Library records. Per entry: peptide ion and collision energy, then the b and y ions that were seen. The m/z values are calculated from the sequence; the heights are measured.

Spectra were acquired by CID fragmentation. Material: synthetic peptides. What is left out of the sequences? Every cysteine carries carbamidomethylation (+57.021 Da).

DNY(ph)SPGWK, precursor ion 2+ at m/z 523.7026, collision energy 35
230.077	21	b2
244.137	2	y4++
287.653	2	y5++
333.192	6	y2
390.214	9	y3
409.168	3	y6++
466.189	24	y7++
473.107	49	b3
487.266	100	y4
560.139	25	b4
574.298	63	y5
657.192	1	b5
714.213	3	b6
817.328	88	y6
900.292	11	b7

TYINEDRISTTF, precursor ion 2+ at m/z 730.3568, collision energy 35
265.118	27	b2
267.134	38	y2
368.182	14	y3
378.202	12	b3
420.217	4	y7++
455.214	16	y4
492.245	7	b4
503.254	4	b8++
541.759	2	y9++
546.770	10	b9++
568.298	11	y5
597.293	6	b10++
598.301	28	y10++
621.288	52	b5
647.817	36	b11++
679.833	4	y11++
724.399	7	y6
736.315	2	b6
839.426	33	y7
892.416	29	b7
968.468	18	y8
1005.500	100	b8
1082.511	62	y9
1092.532	67	b9
1193.580	69	b10
1195.595	42	y10
1294.627	7	b11

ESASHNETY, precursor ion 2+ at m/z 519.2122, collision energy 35
182.081	100	y1
217.082	3	b2
283.129	55	y2
411.175	50	y7++
412.171	12	y3
428.675	33	b8++
454.691	2	y8++
512.210	3	b5
626.253	3	b6
663.273	3	y5
750.305	9	y6
755.295	26	b7
821.342	33	y7
856.343	67	b8

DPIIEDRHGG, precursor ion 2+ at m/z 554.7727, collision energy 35
213.087	2	b2
270.120	1	y3
326.171	11	b3
392.191	4	y7++
426.221	11	y4
439.255	5	b4
448.733	9	y8++
488.746	10	b8++
497.259	100	y9++
517.257	6	b9++
541.248	5	y5
568.298	3	b5
670.290	27	y6
683.325	4	b6
783.374	30	y7
839.426	2	b7
896.458	4	y8

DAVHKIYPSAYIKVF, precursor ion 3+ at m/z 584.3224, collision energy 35
166.086	8	y1
187.071	8	b2
197.128	1	y3++
265.155	13	y2
276.150	7	b5++
286.140	6	b3
332.692	2	b6++
335.202	7	y5++
370.721	3	y6++
393.250	11	y3
414.224	20	b7++
423.199	12	b4
462.751	94	b8++
506.334	43	y4
541.785	24	b10++
544.295	29	y9++
551.294	16	b5
600.837	5	y10++
623.317	16	b11++
664.378	36	b6
669.397	40	y5
679.859	39	b12++
733.414	100	y12++
740.434	30	y6
743.906	39	b13++
782.948	28	y13++
793.440	62	b14++
818.466	3	y14++
827.466	84	y7
924.519	24	y8
1011.526	2	b9
1082.563	3	b10
1087.582	2	y9
1200.666	2	y10
1245.626	2	b11
1358.710	3	b12

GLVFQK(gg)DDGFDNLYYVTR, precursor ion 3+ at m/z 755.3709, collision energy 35
269.653	1	y4++
270.181	9	b3
276.167	7	y2
351.184	6	y5++
375.235	13	y3
394.227	1	b6++
407.727	2	y6++
417.250	7	b4
451.740	1	b7++
464.748	2	y7++
509.254	9	b8++
522.261	4	y8++
537.764	2	b9++
538.298	54	y4
545.308	9	b5
595.796	8	y9++
611.299	6	b10++
624.306	57	y10++
668.812	11	b11++
681.820	14	y11++
701.362	100	y5
725.833	9	b12++
739.333	24	y12++
782.376	28	b13++
787.446	15	b6
814.446	15	y6
860.402	28	y13++
863.907	15	b14++
902.473	14	b7
924.432	23	y14++
928.489	17	y7
945.439	15	b15++
994.973	9	b16++
997.966	55	y15++
1017.500	7	b8
1043.516	10	y8
1045.497	7	b17++
1047.500	21	y16++
1074.521	9	b9
1104.042	2	y17++
1190.584	2	y9
1221.590	3	b10
1247.605	3	y10
1336.617	2	b11
1362.632	3	y11

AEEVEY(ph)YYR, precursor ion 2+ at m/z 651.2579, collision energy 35
201.087	16	b2
330.130	31	b3
338.182	15	y2
372.641	3	y4++
429.198	26	b4
437.163	16	y5++
486.697	2	y6++
501.246	21	y3
551.218	26	y7++
558.241	15	b5
615.739	3	y8++
744.275	53	y4
801.270	11	b6
873.318	100	y5
964.334	10	b7
972.386	63	y6
1101.429	13	y7
1127.397	9	b8